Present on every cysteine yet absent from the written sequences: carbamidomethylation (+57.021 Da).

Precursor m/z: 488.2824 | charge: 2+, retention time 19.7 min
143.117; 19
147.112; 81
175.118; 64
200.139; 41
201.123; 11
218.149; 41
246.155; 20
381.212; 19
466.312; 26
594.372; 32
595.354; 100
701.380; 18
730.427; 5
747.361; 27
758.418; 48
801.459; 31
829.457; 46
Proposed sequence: RIPVQ(+0.98)YAK
Confidence: 98%
Molecular formula: C45H74N12O12 | Calculated mass: 974.5549 Da | Explained intensity: 72% | Observed mass: 974.550 Da | Order not shown by the fragments: R1-V4
Assignments:
143.117; 19 unassigned
147.112; 81 y1
175.118; 64 unassigned
200.139; 41 y2-H2O
201.123; 11 y2-NH3
218.149; 41 y2
246.155; 20 unassigned
381.212; 19 y3
466.312; 26 b4
594.372; 32 unassigned
595.354; 100 b5
701.380; 18 unassigned
730.427; 5 a6
747.361; 27 unassigned
758.418; 48 b6
801.459; 31 a7
829.457; 46 b7

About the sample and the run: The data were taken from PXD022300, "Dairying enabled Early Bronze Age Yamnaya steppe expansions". Sample details: organism: Homo sapiens; material: dental calculus (ancient). Enzyme: trypsin. Acquisition instrument: Q Exactive HF.